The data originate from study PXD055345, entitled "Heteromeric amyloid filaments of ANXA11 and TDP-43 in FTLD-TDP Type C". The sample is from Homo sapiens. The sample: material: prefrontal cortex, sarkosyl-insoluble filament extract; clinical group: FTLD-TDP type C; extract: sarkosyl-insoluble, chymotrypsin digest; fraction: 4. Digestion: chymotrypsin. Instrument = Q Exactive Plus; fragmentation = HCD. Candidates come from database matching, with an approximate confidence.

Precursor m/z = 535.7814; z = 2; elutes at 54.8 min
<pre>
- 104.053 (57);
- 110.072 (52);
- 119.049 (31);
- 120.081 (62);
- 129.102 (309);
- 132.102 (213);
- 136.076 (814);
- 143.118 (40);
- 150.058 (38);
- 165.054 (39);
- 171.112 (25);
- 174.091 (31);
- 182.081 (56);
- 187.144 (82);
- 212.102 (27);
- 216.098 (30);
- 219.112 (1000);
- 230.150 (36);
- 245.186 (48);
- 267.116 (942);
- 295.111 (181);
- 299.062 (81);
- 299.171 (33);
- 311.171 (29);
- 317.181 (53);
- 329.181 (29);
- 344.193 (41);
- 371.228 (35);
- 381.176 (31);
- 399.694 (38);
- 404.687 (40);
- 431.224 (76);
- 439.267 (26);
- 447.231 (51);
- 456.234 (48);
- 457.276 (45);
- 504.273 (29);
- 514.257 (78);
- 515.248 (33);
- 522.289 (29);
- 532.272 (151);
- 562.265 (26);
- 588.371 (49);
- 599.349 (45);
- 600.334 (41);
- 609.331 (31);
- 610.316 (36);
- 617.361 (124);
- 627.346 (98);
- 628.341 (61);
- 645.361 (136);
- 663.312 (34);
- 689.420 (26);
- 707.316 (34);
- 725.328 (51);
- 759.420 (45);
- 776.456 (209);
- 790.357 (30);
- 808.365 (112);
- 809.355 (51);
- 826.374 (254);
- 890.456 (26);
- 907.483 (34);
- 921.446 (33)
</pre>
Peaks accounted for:
267.116  a2
136.076  immonium Y
826.374  b7
132.102  y1
776.456  y7
295.111  b2
808.365  b7-H2O
431.224  STKN internal
104.053  immonium M
317.181  STK internal
809.355  b7-NH3
725.328  b6
588.371  y5
245.186  y2
457.276  KNTI internal
759.420  y7-NH3
344.193  TKN internal
404.687  b7-H2O²⁺
230.150  TK internal
707.316  b6-H2O
907.483  y8
299.171  STK-H2O internal
921.446  b8-H2O
216.098  NT internal
311.171  NTI-H2O internal
329.181  NTI internal
689.420  y6
Candidate sequences:
1) YMSTKNTIL 0.99
Modifications: none | Theoretical neutral mass: 1069.5478 Da | Error: +0.4 ppm | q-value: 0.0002 | From protein: Isocitrate dehydrogenase [NADP], mitochondrial (IDH2, P48735) | Species: Homo sapiens | Observed mass: 1069.548 Da | Residues the ladder does not order: K5-N6